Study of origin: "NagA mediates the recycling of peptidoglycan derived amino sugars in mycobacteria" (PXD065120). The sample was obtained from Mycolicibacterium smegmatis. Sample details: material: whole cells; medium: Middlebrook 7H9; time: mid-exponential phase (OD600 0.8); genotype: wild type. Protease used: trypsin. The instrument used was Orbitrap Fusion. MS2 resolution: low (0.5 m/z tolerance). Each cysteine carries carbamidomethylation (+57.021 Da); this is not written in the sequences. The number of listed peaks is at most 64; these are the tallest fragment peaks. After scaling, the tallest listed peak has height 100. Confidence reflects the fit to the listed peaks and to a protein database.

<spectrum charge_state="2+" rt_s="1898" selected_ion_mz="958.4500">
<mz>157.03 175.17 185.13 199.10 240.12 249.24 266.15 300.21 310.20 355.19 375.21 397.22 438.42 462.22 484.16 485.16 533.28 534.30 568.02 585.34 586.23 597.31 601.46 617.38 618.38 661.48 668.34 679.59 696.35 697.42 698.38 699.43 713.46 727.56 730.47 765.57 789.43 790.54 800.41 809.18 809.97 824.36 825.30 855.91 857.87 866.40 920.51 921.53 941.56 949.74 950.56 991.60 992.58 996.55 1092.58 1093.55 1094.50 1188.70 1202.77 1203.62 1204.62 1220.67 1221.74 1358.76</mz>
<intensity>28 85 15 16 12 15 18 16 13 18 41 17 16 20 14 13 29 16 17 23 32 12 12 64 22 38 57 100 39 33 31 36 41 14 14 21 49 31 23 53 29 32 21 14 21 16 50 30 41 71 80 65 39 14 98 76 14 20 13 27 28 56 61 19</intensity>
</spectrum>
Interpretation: ALDSGDHQTAMQQASSIR [firm]
Modified residues: none
Calculated monoisotopic mass: 1914.8854 Da
Precursor error: +0.0 ppm
Backbone bonds with an ion: 14 of 17
Protein: Cysteine--tRNA ligase (cysS, A0R558)
Peak annotations: y1 175.17, y3 375.21, y4 462.22, y5 533.28, y6 661.48, y7 789.43, y8 920.51, y9 991.60, y10 1092.58, y11 1220.67, y12++ 679.59, y14++ 765.57, y15++ 809.18, y16++ 866.40, b2 185.13, b3 300.21, b7 696.35, b8 824.36, b10 996.55, y11-NH3 1203.62, a7 668.34, a2 or y1-H2O 157.03, prec-H2O++ 949.74, y7 iso1 790.54, b8 iso1 825.30, y8 iso1 921.53, y9 iso1 992.58, y10 iso1 1093.55